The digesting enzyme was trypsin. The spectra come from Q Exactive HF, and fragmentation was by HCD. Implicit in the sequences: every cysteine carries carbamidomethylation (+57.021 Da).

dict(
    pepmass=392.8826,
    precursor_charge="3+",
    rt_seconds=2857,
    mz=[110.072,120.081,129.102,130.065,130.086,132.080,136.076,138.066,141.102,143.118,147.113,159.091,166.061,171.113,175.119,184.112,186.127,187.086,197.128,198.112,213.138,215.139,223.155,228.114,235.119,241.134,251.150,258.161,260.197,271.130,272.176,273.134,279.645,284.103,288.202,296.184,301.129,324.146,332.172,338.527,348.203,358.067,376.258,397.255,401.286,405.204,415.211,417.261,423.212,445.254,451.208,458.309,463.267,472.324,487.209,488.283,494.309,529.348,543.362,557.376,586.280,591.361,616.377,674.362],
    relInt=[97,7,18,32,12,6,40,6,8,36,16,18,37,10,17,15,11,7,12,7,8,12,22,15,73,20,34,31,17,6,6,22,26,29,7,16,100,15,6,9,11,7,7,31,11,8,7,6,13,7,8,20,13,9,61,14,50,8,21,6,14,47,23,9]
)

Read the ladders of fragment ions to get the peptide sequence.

At charge 3+, a precursor m/z of 392.8826 gives a neutral mass of 1175.626 Da.

The y-ion series, read from the C-terminus, with a start of 19.018 (water plus a proton):
y1 147.113: +128.095 = K
y2 260.197: +113.084 = L/I
y3 397.255: +137.058 = H
y4 494.309: +97.054 = P
y5 591.361: +97.052 = P
From the end of the y ladder to the whole peptide (MH+): 585.27 = a gap, not read here

b series read N-terminus first; origin at a proton (1.007):
b2 301.129: +300.122 = a gap (could be H + Y, or N + W, in either order)
b3 487.209: +186.080 = W
b4 586.280: +99.071 = V

Combined: [gap 300.122]WVPPHLK. These steps give only the mass of each gap. Mass does not tell L from I, so L stands for either.

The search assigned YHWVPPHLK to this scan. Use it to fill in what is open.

YH accounts for the 300.122 gap (calc. 300.122).
Its calculated mass is 1175.624 Da, and the precursor gives 1175.626.

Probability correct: 0.99
Peaks accounted for: immonium H 110.072, y1-H2O 129.102, y1-NH3 130.086, immonium Y 136.076, y1 147.113, immonium W 159.091, int VP 197.128, int HL-CO 223.155, int PH 235.119, int HL 251.150, y2 260.197, a2 273.134, y5^2 296.184, b2 301.129, int HW 324.146, int PPH 332.172, y8^3 338.527, int PHL 348.203, y3 397.255, int HWV 423.212, int PPHL 445.254, b3 487.209, y4 494.309, b4 586.280, y5 591.361